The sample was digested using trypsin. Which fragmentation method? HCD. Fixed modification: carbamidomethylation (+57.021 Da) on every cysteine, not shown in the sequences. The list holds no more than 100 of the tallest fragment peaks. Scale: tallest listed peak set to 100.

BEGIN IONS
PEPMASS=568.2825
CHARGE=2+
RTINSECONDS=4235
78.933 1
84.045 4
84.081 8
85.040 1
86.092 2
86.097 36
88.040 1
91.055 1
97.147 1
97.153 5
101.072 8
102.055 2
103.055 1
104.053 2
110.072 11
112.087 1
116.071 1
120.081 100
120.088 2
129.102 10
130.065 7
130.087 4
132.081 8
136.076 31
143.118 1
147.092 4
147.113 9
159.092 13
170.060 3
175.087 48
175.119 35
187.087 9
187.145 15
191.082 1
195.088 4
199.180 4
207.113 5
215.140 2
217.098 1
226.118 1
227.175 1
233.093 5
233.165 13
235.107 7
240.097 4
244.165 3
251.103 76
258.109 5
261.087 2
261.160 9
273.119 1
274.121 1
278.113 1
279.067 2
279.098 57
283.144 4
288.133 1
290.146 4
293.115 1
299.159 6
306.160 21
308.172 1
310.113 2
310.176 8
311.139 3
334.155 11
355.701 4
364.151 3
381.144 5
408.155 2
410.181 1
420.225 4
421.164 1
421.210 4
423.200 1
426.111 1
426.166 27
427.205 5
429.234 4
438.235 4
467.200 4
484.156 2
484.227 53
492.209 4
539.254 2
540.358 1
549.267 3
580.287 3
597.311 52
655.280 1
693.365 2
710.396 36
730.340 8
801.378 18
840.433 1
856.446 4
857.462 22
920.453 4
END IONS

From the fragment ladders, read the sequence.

Precursor at m/z 568.2825 and 2+, hence neutral mass 1134.550 Da.

Here is the y series, read from the C-terminus and starting from water plus a proton (19.018):
y1 175.119: +156.101 = R
y2 290.146: +115.027 = D
y3 427.205: +137.059 = H
y4 484.227: +57.022 = G
y5 597.311: +113.084 = L/I
y6 710.396: +113.085 = L/I
y7 857.462: +147.066 = F
Final y -> MH+: 278.10 = possibly D + Y, or F + M, or M + M(+15.99) (order not shown)

Start at 1.007 (a proton) and follow the b series from the N-terminus:
b2 279.098: +278.091 = possibly D + Y, or F + M, or M + M(+15.99) (order not shown)
b3 426.166: +147.068 = F
b4 539.254: +113.088 = L/I

Partial sequence: <gap 278.091>FLLGHDR. Leu and Ile weigh the same, so both are written L.

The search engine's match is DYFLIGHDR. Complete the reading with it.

DY weighs 278.090, for the gap of 278.091.
Peptide mass: 1134.546 Da (calculated).

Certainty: confident
Labelled peaks:
imm L/I	86.10
a1	88.04
imm H	110.07
imm R-NH3	112.09
imm F	120.08
imm Y	136.08
y1	175.12
int GH	195.09
int LI-CO	199.18
int LI	227.18
int FL-CO	233.17
a2	251.10
b2-H2O	261.09
int FL	261.16
y2-NH3	273.12
b2	279.10
int YF-CO	283.14
y2	290.15
y5 2+	299.16
int IGH	308.17
int GHD	310.11
int YF	311.14
y6 2+	355.70
b3-H2O	408.16
y3-NH3	410.18
int IGHD	423.20
b3	426.17
y3	427.21
y7 2+	429.23
y4-NH3	467.20
y4	484.23
b4	539.25
y5-NH3	580.29
y5	597.31
y6-NH3	693.37
y6	710.40
y7-NH3	840.43
y7	857.46